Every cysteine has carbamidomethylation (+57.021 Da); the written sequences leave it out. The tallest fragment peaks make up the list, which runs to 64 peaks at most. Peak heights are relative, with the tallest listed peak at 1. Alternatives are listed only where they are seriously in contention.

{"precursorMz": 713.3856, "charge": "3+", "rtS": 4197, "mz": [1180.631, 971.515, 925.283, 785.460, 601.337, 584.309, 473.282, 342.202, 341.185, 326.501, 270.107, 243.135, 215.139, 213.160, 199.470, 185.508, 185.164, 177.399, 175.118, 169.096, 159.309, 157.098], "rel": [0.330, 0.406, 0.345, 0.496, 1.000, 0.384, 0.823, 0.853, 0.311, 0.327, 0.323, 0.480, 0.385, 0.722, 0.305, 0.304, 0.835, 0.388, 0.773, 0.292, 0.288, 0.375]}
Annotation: 601.337 y6, 342.202 b3, 185.164 a2, 473.282 y5, 175.118 y1, 213.160 b2, 785.460 y8, 243.135 internal IE, 971.515 y10, 215.139 internal IE-CO, 584.309 y6-NH3, 157.098 internal VG, 270.107 internal PDG
Best hit: VIEIVGTSPDGVDAAIQGGLAR (prob. 90%)
Monoisotopic mass: 2137.1379 Da | Mass error: -1.4 ppm | Share of listed intensity explained: 73% | Bonds covered: 7 of 21 | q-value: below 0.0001 | Protein match: Dodecin (A4S10_01588, A0A045H2Q7) | Protein's organism: Mycobacterium tuberculosis | Observed mass: 2137.135 Da | Order not shown by the fragments: V1-I2, I4-V12, D13-A14, A15-I16, G18-A21

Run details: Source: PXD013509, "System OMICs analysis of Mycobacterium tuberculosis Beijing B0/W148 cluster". The specimen is from Mycobacterium tuberculosis. Proteogenomic and multi-omics characterisation of Mycobacterium tuberculosis strain RUS_B0, a representative of the Beijing B0/W148 cluster, compared with reference strain H37Rv. Label-free proteomics of cultured cells was combined with genome and RNA-seq data to find expression differences, correct gene start sites and identify new genes; the H37Rv proteome came from a separate dataset. Sample conditions: material: cells; medium: Middlebrook 7H9 with OADC; extract: whole-cell lysate, in-gel trypsin digest. Protein digestion was performed with trypsin. Data acquired on Q Exactive.